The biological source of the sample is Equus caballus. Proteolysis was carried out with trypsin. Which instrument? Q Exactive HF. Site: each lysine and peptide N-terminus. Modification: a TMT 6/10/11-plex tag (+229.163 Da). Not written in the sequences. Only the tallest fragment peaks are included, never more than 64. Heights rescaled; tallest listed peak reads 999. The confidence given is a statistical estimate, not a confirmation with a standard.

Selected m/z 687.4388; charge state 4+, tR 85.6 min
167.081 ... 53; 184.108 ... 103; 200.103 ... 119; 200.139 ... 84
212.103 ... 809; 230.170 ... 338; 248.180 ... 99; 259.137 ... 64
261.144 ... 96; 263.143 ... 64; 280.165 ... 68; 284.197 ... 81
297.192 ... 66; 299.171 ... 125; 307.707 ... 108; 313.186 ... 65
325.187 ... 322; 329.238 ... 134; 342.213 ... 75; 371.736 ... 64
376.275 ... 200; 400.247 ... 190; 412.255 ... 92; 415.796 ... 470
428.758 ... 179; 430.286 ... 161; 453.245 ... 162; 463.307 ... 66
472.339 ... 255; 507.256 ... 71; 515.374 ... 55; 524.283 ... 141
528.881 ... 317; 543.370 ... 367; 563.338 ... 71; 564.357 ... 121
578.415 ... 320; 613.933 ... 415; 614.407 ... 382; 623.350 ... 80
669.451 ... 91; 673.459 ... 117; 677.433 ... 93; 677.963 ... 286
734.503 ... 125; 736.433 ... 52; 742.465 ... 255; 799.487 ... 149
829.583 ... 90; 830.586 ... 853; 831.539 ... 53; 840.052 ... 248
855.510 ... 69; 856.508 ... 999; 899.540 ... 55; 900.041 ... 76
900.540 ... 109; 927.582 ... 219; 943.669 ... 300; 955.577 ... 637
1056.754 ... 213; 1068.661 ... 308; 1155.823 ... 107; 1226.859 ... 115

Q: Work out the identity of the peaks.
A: 376.275 y1 +K; 830.586 y3 +PK; 415.796 y3++; 943.669 y4 +L; 472.339 y4++; 1056.754 y5 +L; 528.881 y5++; 1155.823 y6 +V; 578.415 y6++; 1226.859 y7 +A; 613.933 y7++; 677.963 y8++ +Q; 734.503 y9++ +I; 840.052 y11++ +PN; 329.238 b1 +V; 430.286 b2 +T; 543.370 b3 +I; 614.407 b4 +A; 742.465 b5 +Q; 799.487 b6 +G; 856.508 b7 +G; 955.577 b8 +V; 1068.661 b9 +L; 669.451 y8-NH3++; 831.539 y11-NH3++; 515.374 a3; 927.582 a8; 184.108 int. PN-CO; 200.103 int. AQ; 212.103 int. PN; 284.197 int. AVL; 299.171 int. QAV; 313.186 int. IAQ; 325.187 int. LPN; 412.255 int. IQAV; 453.245 int. PNIQ; 524.283 int. PNIQA; 623.350 int. PNIQAV; 230.170 whole tag

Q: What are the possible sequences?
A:
1) VTIAQGGVLPNIQAVLLPKK 99%